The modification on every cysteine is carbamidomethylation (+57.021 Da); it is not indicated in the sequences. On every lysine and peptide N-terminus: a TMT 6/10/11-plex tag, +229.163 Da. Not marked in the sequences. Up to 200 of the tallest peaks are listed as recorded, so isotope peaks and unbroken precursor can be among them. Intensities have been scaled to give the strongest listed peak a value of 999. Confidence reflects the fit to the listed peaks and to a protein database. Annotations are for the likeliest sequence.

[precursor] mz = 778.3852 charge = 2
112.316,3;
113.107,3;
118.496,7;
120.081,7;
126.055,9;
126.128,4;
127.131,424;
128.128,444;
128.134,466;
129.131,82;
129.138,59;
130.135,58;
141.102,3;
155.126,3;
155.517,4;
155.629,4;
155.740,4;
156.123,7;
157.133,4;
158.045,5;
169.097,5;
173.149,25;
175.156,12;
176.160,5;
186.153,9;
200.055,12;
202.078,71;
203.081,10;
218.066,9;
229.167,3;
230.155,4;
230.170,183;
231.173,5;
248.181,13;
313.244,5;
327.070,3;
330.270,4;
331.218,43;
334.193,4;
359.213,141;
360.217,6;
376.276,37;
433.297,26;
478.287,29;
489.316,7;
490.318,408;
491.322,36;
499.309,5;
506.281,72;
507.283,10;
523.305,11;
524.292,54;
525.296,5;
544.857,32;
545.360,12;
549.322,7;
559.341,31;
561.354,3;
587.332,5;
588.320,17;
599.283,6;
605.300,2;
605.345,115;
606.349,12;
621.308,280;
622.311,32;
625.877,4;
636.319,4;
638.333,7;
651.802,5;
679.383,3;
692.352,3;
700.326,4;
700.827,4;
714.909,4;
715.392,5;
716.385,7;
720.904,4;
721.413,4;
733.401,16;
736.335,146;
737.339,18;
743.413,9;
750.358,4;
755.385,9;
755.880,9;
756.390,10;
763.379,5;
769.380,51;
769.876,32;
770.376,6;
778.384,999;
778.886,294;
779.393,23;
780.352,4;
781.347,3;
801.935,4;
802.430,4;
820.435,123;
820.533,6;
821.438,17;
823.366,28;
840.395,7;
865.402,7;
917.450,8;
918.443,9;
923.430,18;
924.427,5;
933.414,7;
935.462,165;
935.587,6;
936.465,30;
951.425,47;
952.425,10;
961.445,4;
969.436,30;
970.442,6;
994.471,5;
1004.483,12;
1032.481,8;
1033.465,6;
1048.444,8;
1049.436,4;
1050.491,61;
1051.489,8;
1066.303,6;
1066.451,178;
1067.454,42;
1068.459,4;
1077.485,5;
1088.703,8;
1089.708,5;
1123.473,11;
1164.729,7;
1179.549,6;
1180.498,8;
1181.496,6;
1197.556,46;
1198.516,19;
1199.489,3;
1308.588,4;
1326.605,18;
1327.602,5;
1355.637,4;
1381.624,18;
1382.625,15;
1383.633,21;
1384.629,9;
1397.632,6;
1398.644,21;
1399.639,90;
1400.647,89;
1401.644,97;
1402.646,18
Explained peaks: 376.28 is y(1), 433.30 is y(2), 490.32 is y(3), 605.35 is y(4), 733.40 is y(5), 820.44 is y(6), 935.46 is y(7), 1050.49 is y(8), 1197.56 is y(9), 599.28 is y(9)(2+), 359.21 is b(1), 506.28 is b(2), 621.31 is b(3), 736.34 is b(4), 823.37 is b(5), 951.43 is b(6), 1066.45 is b(7), 1123.47 is b(8), 1180.50 is b(9), 587.33 is y(4)-H2O, 588.32 is y(4)-NH3, 802.43 is y(6)-H2O, 917.45 is y(7)-H2O, 918.44 is y(7)-NH3, 1032.48 is y(8)-H2O, 1033.47 is y(8)-NH3, 1179.55 is y(9)-H2O, 933.41 is b(6)-H2O, 1048.44 is b(7)-H2O, 331.22 is a(1), 478.29 is a(2), 923.43 is a(6), 769.38 is precursor-H2O(2+), 778.38 is precursor(2+), 120.08 is immonium F, 230.17 is intact tag, 126.13 is reporter, 127.13 is reporter, 128.13 is reporter, 128.13 is reporter, 129.13 is reporter, 129.14 is reporter, 130.14 is reporter, 231.17 is intact tag M+1, 360.22 is b(1) M+1, 491.32 is y(3) M+1, 507.28 is b(2) M+1, 606.35 is y(4) M+1, 622.31 is b(3) M+1, 737.34 is b(4) M+1, 769.88 is precursor-H2O(2+) M+1, 770.38 is precursor-H2O(2+) M+2, 778.89 is precursor(2+) M+1, 779.39 is precursor(2+) M+2, 821.44 is y(6) M+1, 924.43 is a(6) M+1, 936.47 is y(7) M+1, 952.43 is b(6) M+1, 1051.49 is y(8) M+1, 1067.45 is b(7) M+1, 1068.46 is b(7) M+2, 1181.50 is b(9) M+1
Peptide call: EFN[Deamidated]DSQN[Deamidated]GGK
Reliability: confident
PTMs: deamidation on N3 and deamidation on N7
Monoisotopic mass: 1554.7568 Da
Precursor mass error: -0.6 ppm
From protein: Catalase-peroxidase (katG, A0A411DK29)
Measured neutral mass: 1554.756 Da

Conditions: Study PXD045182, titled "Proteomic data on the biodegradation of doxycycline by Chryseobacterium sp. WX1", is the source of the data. In terms of species, the sample is from Chryseobacterium sp. P567. Digested with trypsin. Peptides were fragmented with HCD and the spectra were recorded on Orbitrap Exploris 480.